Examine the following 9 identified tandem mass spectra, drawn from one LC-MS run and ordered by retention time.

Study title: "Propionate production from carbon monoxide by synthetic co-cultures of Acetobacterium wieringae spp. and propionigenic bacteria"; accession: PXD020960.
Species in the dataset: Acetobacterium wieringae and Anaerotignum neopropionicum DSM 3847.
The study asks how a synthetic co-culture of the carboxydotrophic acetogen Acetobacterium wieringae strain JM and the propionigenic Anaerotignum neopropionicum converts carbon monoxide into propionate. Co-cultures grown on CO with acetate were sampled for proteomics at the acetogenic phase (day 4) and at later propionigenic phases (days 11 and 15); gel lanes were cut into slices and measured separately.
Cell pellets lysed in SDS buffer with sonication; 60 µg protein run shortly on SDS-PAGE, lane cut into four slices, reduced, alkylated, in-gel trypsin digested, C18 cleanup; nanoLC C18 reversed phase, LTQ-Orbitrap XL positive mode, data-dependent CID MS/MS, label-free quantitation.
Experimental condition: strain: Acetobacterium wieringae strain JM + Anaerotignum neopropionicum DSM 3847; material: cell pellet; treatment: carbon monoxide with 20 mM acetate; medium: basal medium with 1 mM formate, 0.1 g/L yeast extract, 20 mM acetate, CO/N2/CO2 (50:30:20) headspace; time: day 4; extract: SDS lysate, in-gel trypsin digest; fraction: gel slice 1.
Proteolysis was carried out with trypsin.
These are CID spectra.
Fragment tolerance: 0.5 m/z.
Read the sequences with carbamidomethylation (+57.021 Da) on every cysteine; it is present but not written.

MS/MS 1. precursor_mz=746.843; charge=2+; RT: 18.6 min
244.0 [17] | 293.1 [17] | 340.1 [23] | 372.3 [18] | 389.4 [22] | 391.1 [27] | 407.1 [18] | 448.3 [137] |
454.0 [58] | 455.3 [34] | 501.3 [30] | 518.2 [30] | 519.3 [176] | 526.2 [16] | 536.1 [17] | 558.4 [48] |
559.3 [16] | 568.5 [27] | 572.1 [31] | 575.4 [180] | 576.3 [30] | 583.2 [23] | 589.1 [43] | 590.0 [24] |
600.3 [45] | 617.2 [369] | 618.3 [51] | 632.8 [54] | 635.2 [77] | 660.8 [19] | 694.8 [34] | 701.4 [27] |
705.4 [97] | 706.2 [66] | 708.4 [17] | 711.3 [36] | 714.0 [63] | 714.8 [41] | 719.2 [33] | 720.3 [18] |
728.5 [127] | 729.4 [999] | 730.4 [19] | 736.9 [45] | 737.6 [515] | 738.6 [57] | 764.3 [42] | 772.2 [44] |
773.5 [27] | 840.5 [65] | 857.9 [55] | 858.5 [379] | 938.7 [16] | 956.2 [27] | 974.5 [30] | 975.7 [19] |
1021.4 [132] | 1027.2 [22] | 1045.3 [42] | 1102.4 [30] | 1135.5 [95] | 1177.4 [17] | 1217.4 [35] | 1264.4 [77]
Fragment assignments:
m/z 391.1: y3 +DEK
m/z 448.3: y4 +G
m/z 519.3: y5 +A
m/z 729.4: y7 +PI
m/z 858.5: y8 +E
m/z 1021.4: y9 +Y
m/z 1135.5: y10 +N
m/z 568.5: y10^2
m/z 1264.4: y11 +E
m/z 632.8: y11^2
m/z 635.2: b5
m/z 764.3: b6 +E
m/z 974.5: b8 +PI
m/z 1045.3: b9 +A
m/z 1102.4: b10 +G
m/z 1217.4: b11 +D
m/z 501.3: y5-18
m/z 711.3: y7-18
m/z 840.5: y8-18
m/z 340.1: b3-18
m/z 455.3: b4-17
m/z 617.2: b5-18
m/z 737.6: precursor-18^2
m/z 730.4: y7 isotope
m/z 975.7: b8 isotope
Suggested sequence: EVENYEPIAGDEK
Estimated probability: 0.99
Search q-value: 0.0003; Measured neutral mass: 1491.671 Da

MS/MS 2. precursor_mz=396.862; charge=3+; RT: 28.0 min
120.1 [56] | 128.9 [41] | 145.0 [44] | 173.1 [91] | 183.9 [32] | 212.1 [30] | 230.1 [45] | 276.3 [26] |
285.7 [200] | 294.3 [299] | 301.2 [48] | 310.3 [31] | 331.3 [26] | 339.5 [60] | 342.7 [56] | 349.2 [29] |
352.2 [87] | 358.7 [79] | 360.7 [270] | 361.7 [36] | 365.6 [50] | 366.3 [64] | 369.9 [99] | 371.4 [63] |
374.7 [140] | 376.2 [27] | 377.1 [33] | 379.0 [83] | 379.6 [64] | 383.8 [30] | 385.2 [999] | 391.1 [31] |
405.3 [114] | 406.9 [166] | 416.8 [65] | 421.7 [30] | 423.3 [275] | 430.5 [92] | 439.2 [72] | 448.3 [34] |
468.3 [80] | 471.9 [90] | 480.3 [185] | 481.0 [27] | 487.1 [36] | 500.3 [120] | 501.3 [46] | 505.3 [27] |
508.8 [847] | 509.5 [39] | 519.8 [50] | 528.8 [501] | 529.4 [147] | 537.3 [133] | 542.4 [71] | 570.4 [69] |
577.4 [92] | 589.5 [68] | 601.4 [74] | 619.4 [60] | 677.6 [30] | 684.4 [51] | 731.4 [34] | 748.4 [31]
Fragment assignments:
m/z 294.3: y2 +FK
m/z 423.3: y3 +E
m/z 570.4: y4 +F
m/z 285.7: y4^2
m/z 684.4: y5 +N
m/z 406.9: y6^2 +K
m/z 480.3: y7^2 +F
m/z 508.8: y8^2 +G
m/z 537.3: y9^2 +G
m/z 173.1: b2 +DG
m/z 230.1: b3 +G
m/z 377.1: b4 +F
m/z 505.3: b5 +K
m/z 619.4: b6 +N
m/z 310.3: b6^2
m/z 405.3: y3-18
m/z 374.7: b7-18^2
m/z 120.1: imm(F)
Suggested sequence: DGGFKNFEFK
Estimated probability: 0.99
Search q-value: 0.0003; Species: Anaerotignum neopropionicum; Measured neutral mass: 1187.564 Da

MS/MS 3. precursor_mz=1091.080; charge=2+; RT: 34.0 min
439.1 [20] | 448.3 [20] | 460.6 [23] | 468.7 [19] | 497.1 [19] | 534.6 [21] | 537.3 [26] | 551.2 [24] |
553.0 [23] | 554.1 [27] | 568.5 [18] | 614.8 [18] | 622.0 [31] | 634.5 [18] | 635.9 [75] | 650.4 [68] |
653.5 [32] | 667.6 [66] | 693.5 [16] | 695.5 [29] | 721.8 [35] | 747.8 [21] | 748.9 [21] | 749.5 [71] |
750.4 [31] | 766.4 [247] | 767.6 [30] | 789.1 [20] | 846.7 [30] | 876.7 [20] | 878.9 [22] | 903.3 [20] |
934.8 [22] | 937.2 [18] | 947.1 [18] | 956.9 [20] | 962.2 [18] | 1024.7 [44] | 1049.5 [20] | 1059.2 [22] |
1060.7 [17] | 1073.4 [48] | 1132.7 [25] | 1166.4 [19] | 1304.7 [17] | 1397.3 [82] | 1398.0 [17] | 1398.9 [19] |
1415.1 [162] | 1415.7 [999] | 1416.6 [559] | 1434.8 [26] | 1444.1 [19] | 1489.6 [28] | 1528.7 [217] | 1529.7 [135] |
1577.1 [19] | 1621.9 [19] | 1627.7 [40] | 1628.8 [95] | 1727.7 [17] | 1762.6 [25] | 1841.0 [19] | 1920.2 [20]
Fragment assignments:
m/z 448.3: y4
m/z 1132.7: y11
m/z 1415.7: y14 +PAD
m/z 1528.7: y15 +I
m/z 1627.7: y16 +V
m/z 554.1: b6
m/z 653.5: b7 +V
m/z 766.4: b8 +I
m/z 1049.5: b11 +PAD
m/z 1434.8: b15
m/z 537.3: b6-17
m/z 749.5: b8-17
m/z 750.4: b8-17 isotope
m/z 767.6: b8 isotope
m/z 1416.6: y14 isotope
Suggested sequence: VVAANVVIPADGQEAIDAATEK
Estimated probability: 0.99
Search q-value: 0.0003; Species: Acetobacterium wieringae; Measured neutral mass: 2180.145 Da

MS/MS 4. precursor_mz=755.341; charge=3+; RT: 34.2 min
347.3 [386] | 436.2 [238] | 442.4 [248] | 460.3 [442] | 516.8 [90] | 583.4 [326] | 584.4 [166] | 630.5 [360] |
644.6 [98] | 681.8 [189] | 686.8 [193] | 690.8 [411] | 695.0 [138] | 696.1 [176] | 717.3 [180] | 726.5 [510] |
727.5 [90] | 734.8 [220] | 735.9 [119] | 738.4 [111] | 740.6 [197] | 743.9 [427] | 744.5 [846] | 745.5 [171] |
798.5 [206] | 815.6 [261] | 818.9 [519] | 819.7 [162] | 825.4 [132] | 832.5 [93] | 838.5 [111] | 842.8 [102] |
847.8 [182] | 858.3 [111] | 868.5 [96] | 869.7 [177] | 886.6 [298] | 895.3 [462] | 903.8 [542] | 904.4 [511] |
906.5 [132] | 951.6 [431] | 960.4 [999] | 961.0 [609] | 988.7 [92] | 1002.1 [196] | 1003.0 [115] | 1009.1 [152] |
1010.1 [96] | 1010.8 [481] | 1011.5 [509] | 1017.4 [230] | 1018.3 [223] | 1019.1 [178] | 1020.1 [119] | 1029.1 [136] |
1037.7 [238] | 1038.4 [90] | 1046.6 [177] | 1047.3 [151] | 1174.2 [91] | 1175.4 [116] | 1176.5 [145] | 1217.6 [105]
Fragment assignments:
m/z 436.2: y3 +M(+15.99)NR
m/z 583.4: y4 +F
m/z 825.4: y6 +EL
m/z 644.6: y10^2
m/z 695.0: y11^2 +T
m/z 1017.4: y18^2
m/z 988.7: b18^2
m/z 858.3: b9-18
m/z 832.5: b16-18^2
m/z 584.4: y4 isotope
Suggested sequence: TESDSAATITISDM(+15.99)ELFM(+15.99)NR
Estimated probability: 0.90
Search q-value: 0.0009; Species: Anaerotignum neopropionicum; Measured neutral mass: 2263.001 Da

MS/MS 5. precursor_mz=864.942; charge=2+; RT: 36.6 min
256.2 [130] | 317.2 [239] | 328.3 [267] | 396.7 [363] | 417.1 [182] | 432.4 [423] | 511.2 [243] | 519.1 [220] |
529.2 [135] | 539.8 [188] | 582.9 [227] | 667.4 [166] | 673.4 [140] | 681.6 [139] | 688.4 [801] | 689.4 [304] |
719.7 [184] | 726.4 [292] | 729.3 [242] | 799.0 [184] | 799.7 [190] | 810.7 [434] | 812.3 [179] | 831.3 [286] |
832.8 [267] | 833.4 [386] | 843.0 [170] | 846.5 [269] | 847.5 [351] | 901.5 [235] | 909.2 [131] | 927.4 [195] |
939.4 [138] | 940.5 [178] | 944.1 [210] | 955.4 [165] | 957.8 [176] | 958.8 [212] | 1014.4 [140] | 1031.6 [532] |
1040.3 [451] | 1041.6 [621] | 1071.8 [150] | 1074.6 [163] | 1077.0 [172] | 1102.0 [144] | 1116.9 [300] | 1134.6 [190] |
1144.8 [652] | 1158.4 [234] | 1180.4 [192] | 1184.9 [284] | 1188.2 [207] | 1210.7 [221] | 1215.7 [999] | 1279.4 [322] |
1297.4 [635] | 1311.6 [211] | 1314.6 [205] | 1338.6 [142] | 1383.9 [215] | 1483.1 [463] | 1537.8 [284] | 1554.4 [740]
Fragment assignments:
m/z 317.2: y3 +AAR
m/z 432.4: y4 +D
m/z 901.5: y8
m/z 958.8: y9 +G
m/z 1144.8: y11 +GE
m/z 1215.7: y12 +A
m/z 1314.6: y13 +V
m/z 1071.8: b11
m/z 1537.8: b16-17
Suggested sequence: SVDLVAGEGENLLDAAR
Estimated probability: 0.99
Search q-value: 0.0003; Measured neutral mass: 1727.869 Da

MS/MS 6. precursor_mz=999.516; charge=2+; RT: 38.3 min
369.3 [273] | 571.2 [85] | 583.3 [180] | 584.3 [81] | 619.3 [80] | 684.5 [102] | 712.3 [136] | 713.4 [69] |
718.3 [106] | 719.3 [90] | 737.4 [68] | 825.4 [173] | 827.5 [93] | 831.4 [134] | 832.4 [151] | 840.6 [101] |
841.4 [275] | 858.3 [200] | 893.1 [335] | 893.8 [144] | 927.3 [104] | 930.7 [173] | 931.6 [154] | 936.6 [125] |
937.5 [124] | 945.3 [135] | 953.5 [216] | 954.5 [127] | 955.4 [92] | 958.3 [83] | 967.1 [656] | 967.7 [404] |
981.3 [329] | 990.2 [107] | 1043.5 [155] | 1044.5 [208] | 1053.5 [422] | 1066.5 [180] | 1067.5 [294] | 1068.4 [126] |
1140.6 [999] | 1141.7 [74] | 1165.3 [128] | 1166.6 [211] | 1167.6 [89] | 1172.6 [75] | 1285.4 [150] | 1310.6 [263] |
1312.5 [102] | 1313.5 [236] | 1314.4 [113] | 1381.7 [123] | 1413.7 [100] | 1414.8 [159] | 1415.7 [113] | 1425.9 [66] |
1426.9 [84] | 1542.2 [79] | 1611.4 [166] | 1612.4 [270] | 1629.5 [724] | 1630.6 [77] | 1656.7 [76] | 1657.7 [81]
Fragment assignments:
m/z 369.3: y3 +PPR
m/z 583.3: y5 +TL
m/z 827.5: y7 +ED
m/z 1053.5: y9 +PE
m/z 1140.6: y10 +S
m/z 1310.6: y12 +GI
m/z 1381.7: y13 +A
m/z 858.3: b8
m/z 945.3: b9 +S
m/z 840.6: b8-18
m/z 841.4: b8-17
m/z 584.3: y5 isotope
m/z 1141.7: y10 isotope
Suggested sequence: LFNLEAGISPEEDTLPPR
Estimated probability: 0.90
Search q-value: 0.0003; Measured neutral mass: 1997.017 Da

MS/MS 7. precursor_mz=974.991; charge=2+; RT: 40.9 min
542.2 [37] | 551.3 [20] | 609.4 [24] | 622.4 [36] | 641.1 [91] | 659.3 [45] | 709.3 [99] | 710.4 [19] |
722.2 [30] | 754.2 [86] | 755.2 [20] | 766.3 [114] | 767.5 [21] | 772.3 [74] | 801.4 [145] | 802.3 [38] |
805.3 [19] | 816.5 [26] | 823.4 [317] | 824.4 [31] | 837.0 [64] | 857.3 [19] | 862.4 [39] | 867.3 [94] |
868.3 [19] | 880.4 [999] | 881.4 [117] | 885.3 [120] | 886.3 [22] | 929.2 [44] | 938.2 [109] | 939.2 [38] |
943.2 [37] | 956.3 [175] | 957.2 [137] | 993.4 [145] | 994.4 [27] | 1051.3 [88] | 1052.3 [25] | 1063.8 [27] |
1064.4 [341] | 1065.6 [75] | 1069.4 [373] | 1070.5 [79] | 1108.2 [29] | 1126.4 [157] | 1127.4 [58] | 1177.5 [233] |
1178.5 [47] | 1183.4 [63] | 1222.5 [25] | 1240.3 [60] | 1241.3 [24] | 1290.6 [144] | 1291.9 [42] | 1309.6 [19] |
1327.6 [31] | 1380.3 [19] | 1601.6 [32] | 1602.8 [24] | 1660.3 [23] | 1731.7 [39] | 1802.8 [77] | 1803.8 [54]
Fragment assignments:
m/z 551.3: y5
m/z 622.4: y6 +A
m/z 709.3: y7 +S
m/z 766.3: y8 +G
m/z 823.4: y9 +G
m/z 880.4: y10 +G
m/z 993.4: y11 +I
m/z 1064.4: y12 +A
m/z 1177.5: y13 +I
m/z 1290.6: y14 +I
m/z 1601.6: y17 +PDV
m/z 801.4: y17^2
m/z 837.0: y18^2 +A
m/z 659.3: b6
m/z 772.3: b7 +I
m/z 885.3: b8 +I
m/z 956.3: b9 +A
m/z 1069.4: b10 +I
m/z 1126.4: b11 +G
m/z 1327.6: b14 +GGS
m/z 1731.7: b18
m/z 805.3: y9-18
m/z 862.4: y10-18
m/z 542.2: b5-18
m/z 641.1: b6-18
m/z 754.2: b7-18
m/z 867.3: b8-18
m/z 938.2: b9-18
m/z 1222.5: b13-18
m/z 1309.6: b14-18
m/z 710.4: y7 isotope
m/z 755.2: b7-18 isotope
m/z 767.5: y8 isotope
m/z 824.4: y9 isotope
m/z 868.3: b8-18 isotope
m/z 881.4: y10 isotope
m/z 886.3: b8 isotope
m/z 939.2: b9-18 isotope
m/z 957.2: b9 isotope
m/z 994.4: y11 isotope
m/z 1065.6: y12 isotope
m/z 1070.5: b10 isotope
m/z 1127.4: b11 isotope
m/z 1178.5: y13 isotope
m/z 1602.8: y17 isotope
Suggested sequence: EFAPDVIIAIGGGSAM(+15.99)DAAK
Estimated probability: 0.99
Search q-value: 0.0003; Species: Anaerotignum neopropionicum; Measured neutral mass: 1947.967 Da

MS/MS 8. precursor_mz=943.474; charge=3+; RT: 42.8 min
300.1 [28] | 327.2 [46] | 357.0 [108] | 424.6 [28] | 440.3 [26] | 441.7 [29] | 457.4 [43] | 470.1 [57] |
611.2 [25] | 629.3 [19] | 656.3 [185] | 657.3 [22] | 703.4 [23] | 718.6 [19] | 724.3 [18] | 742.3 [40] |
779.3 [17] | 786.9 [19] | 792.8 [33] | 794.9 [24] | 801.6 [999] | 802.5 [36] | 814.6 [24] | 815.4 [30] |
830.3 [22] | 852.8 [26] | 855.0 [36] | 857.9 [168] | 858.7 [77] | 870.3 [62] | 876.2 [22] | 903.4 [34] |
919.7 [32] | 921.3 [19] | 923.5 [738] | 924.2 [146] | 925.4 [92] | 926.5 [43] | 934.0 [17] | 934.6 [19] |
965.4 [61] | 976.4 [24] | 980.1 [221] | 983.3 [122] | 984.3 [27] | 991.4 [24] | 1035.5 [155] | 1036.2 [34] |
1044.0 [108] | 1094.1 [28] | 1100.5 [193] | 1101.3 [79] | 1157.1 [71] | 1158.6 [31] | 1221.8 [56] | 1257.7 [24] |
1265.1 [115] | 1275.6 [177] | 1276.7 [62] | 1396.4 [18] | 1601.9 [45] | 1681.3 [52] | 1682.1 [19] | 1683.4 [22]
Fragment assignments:
m/z 794.9: y14^2
m/z 923.5: y16^2 +PC
m/z 980.1: y17^2 +L
m/z 1044.0: y18^2 +Q
m/z 1100.5: y19^2 +I
m/z 1157.1: y20^2 +I
m/z 1221.8: y21^2 +E
m/z 1265.1: y22^2 +S
m/z 300.1: b2 +LW
m/z 629.3: b5 +SEI
m/z 742.3: b6 +I
m/z 870.3: b7 +Q
m/z 983.3: b8 or b17-18^2
m/z 1035.5: y18-17^2 or y18-18^2
Suggested sequence: LWSEIIQLPCPSIEDNSADEDRLK
Estimated probability: 0.90
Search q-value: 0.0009; Measured neutral mass: 2827.400 Da

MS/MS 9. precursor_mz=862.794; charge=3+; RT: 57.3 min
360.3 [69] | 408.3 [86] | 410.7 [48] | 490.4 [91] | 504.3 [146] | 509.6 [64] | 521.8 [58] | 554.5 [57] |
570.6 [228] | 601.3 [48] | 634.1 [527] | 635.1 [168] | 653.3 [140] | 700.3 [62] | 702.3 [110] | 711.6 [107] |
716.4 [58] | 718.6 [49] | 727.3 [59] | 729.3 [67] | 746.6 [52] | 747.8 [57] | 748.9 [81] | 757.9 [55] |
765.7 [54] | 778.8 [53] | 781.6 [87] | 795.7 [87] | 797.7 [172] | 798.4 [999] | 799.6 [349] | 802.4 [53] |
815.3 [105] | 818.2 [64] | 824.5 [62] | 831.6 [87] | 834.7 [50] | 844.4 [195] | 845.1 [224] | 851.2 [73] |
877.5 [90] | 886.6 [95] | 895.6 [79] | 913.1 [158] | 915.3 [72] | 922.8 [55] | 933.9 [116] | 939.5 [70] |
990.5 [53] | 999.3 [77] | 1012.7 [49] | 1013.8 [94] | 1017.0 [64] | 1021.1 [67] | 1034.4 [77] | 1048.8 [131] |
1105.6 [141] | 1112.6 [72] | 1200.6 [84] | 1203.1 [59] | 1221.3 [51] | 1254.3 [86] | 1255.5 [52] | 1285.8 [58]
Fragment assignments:
m/z 490.4: y4
m/z 702.3: y6 +IV
m/z 729.3: y14^2
m/z 1200.6: b12
m/z 778.8: b16^2
m/z 1048.8: b21^2
m/z 1105.6: b22^2 +L
m/z 727.3: b7-17
m/z 933.9: b19-18^2
m/z 408.3: y7^2 or b8^2
m/z 798.4: b8-17 or y7-17
m/z 815.3: b8 or y7
m/z 877.5: b18-18^2 or y17-18^2
m/z 886.6: y17^2 or b18^2
Suggested sequence: ALNNIFAAADQAIADGNTIIVLSDR
Estimated probability: 0.90
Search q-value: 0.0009; Species: Acetobacterium wieringae; Measured neutral mass: 2585.360 Da